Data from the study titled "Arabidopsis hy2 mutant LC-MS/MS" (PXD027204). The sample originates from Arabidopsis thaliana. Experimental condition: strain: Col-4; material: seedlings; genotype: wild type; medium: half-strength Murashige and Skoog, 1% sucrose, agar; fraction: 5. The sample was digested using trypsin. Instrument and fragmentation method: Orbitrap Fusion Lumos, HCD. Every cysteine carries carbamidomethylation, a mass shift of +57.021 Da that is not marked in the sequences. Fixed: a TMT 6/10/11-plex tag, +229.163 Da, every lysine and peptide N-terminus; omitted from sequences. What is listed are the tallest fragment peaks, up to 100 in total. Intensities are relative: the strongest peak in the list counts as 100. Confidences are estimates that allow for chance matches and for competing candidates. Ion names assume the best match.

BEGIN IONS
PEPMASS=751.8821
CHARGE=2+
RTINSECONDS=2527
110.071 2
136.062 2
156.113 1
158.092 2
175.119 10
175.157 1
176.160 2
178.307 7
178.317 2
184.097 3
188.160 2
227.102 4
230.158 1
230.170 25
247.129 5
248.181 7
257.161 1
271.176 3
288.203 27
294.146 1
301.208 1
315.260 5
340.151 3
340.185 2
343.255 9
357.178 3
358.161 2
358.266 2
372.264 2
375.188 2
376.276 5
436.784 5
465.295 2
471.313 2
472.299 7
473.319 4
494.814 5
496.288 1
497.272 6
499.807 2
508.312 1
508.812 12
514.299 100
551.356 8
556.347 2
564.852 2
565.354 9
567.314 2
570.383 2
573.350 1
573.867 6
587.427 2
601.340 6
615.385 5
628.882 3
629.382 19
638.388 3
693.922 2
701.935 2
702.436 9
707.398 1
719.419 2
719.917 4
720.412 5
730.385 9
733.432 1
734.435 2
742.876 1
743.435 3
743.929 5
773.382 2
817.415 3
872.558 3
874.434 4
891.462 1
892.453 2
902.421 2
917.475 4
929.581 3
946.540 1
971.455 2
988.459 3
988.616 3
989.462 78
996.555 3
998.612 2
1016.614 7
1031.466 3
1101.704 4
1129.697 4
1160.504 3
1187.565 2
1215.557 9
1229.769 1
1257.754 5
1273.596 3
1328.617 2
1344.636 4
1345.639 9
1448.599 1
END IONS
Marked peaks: 175.12 y1, 288.20 y2, 514.30 y4, 773.38 y7, 902.42 y8, 1031.47 y9, 1160.50 y10, 343.26 b1, 472.30 b2, 601.34 b3, 730.39 b4, 817.42 b5, 874.43 b6, 989.46 b7, 1215.56 b9, 158.09 y1-NH3, 271.18 y2-NH3, 496.29 y4-H2O, 497.27 y4-NH3, 971.46 b7-H2O, 315.26 a1, 573.35 a3, 1187.57 a9, 742.88 precursor-H2O²⁺, 227.10 int PE, 340.19 int PEL, 230.17 tag ion
Interpretation: LEEESGDPELR, probability 0.99
Modifications: only the fixed ones
Chemical formula: C60[13C]4H104N15[15N]O25
Error: +2.2 ppm
Observed mass: 1501.750 Da
Order taken from the database: P8-E9